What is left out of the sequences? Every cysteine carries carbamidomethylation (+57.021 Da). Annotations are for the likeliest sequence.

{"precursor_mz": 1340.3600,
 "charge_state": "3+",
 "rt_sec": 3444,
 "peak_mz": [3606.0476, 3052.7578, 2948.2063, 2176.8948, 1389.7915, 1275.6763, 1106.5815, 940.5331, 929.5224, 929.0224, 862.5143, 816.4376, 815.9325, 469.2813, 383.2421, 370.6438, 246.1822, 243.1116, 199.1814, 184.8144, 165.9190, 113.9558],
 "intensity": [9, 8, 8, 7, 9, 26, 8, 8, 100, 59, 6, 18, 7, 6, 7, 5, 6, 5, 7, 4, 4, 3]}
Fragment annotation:
* 246.1822 = y2
* 383.2421 = y3
* 1275.6763 = y11
* 929.5224 = y17²⁺
* 815.9325 = b14²⁺
Top candidate: PSEILYCTLNTPKIDMERLLGGQ[Deamidated]LGLEDFIFAHVK, probability 30%; or PSEILYCTLN[Deamidated]TPKIDMERLLGGQLGLEDFIFAHVK, probability 20%; or PSEILYCTLNTPKIDMERLLGGQLGLEDFIFAHVK selected as M+1, probability 10%
Neutral mass: 4018.058 Da

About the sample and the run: The specimen is from Homo sapiens. Method used for fragmentation: HCD.